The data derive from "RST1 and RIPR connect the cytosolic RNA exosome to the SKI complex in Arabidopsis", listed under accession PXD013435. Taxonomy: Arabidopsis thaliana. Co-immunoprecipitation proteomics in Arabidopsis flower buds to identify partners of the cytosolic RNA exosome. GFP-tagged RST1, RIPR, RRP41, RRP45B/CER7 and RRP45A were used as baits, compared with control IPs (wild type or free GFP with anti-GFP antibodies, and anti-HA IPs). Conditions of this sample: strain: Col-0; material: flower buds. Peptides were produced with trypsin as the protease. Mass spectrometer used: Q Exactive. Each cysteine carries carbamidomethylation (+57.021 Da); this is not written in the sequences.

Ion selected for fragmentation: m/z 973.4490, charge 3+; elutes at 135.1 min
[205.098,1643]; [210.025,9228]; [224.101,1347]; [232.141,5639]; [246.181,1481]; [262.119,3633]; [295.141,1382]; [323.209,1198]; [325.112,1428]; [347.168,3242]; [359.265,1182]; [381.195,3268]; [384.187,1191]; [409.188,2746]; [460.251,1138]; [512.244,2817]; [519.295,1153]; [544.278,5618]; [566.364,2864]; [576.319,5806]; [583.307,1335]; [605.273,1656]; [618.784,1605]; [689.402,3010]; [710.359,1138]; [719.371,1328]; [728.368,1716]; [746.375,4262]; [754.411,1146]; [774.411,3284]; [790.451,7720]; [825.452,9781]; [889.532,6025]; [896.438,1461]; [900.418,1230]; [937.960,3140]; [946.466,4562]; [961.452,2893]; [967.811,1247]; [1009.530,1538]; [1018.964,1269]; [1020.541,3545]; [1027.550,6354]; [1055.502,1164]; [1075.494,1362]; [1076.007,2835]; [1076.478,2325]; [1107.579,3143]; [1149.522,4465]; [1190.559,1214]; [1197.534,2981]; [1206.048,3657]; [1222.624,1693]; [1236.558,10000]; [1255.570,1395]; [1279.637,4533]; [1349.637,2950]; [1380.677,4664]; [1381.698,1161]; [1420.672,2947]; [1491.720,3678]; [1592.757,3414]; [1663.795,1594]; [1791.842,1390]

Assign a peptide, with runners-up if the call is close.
{"GFGFVNFNDEGAATAAISEMDGKELN(+0.98)GR": "near certain"}

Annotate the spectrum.
y2 at 232.141; y3 at 347.168; y4 at 460.251; y7 at 774.411; y10 at 1149.522; y11 at 1236.558; y11++ at 618.784; y12 at 1349.637; y13 at 1420.672; y14 at 1491.720; y15 at 1592.757; y16 at 1663.795; y18 at 1791.842; y18++ at 896.438; y21++ at 1075.494; y23++ at 1206.048; y24++ at 1255.570; b2 at 205.098; b3 at 262.119; b4 at 409.188; y23-NH3++ at 1197.534; b6-NH3 at 605.273; a4 at 381.195

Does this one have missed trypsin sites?
1, on the C-terminal side of K23.

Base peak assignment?
The ion y11 gives the peak at m/z 1236.558; it corresponds to the last 11 residues (SEMDGKELNGR), charge 1+.